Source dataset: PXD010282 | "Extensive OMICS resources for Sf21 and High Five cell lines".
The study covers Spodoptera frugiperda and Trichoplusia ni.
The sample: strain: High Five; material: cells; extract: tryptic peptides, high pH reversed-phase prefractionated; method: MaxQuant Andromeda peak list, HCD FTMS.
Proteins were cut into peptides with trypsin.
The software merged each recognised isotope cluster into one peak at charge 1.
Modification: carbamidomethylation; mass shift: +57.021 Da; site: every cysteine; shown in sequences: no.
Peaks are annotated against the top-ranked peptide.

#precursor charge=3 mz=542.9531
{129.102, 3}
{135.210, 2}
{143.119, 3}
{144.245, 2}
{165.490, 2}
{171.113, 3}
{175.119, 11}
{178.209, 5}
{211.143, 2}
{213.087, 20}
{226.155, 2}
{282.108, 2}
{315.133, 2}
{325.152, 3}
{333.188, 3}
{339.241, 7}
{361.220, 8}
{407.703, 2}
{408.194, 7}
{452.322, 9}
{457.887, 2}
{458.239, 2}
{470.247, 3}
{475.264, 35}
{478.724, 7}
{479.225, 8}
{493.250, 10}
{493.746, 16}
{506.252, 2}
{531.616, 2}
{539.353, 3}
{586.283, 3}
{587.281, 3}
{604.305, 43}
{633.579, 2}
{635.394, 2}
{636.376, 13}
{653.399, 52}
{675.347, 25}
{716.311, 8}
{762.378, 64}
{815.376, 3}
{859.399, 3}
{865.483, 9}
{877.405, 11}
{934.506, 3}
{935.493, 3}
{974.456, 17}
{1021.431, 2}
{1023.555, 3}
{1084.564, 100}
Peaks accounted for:
175.119,y1
361.220,y3
475.264,y4
604.305,y5
675.347,y6
762.378,y7
877.405,y8
974.456,y9
226.155,b2
339.241,b3
452.322,b4
539.353,b5
653.399,b6
865.483,b8
1023.555,b10
458.239,y4-NH3
587.281,y5-NH3
859.399,y8-H2O
478.724,y9-H2O++
479.225,y9-NH3++
635.394,b6-H2O
636.376,b6-NH3
934.506,b9-H2O
935.493,b9-NH3
211.143,int PL
213.087,int PD
315.133,int AEN
ID: KPLISNPDSAENSVR
Certainty: firm
PTMs: none; Calculated monoisotopic mass: 1625.8373 Da; Share of listed intensity explained: 66%; Protein's organism: Trichoplusia ni; Measured neutral mass: 1625.837 Da; Order not shown by the fragments: K1-P2, S13-V14